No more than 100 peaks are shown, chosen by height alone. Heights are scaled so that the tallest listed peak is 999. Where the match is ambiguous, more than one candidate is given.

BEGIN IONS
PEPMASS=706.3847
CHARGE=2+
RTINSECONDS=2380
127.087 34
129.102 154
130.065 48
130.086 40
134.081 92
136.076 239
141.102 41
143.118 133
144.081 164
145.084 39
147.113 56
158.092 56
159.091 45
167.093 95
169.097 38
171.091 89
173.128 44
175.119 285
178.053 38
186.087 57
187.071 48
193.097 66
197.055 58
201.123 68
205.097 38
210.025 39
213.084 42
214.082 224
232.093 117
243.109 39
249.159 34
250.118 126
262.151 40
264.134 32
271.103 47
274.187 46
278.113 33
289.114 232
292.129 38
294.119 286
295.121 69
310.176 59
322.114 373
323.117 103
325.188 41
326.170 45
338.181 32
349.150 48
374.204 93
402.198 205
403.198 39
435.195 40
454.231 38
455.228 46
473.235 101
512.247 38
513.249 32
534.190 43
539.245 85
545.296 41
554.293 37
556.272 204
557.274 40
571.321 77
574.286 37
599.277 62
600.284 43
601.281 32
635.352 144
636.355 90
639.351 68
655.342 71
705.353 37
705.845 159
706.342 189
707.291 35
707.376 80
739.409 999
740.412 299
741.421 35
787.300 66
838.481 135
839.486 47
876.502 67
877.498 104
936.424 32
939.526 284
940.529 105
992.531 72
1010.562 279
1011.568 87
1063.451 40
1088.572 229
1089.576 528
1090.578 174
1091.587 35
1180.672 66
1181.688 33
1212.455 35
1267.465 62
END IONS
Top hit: [+57.0215]-SSGLATVPAPGLER, probability 65%
Precursor neutral mass: 1410.755 Da
Interpreted peaks:
739.41	y7
740.41	y7 13C
175.12	y1
939.53	y9
1010.56	y10
289.11	b3
214.08	b2-H2O
402.20	b4
556.27	b6-H2O
838.48	y8
232.09	b2
940.53	y9 13C
473.24	b5
374.20	a4
1011.57	y10 13C
571.32	y5
655.34	b7-H2O
1180.67	y12
158.09	y1-NH3
271.10	b3-H2O
839.49	y8 13C
455.23	b5-H2O
557.27	b6-H2O 13C
403.20	b4 13C
554.29	y5-NH3
574.29	b6
741.42	y7 13C2

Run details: The sample analysed here came from Homo sapiens. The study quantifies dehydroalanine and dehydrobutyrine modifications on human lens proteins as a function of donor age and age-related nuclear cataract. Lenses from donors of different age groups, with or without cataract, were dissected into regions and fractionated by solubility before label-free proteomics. Enzymatic digestion was performed using trypsin. The spectra come from Q Exactive, and fragmentation was by HCD.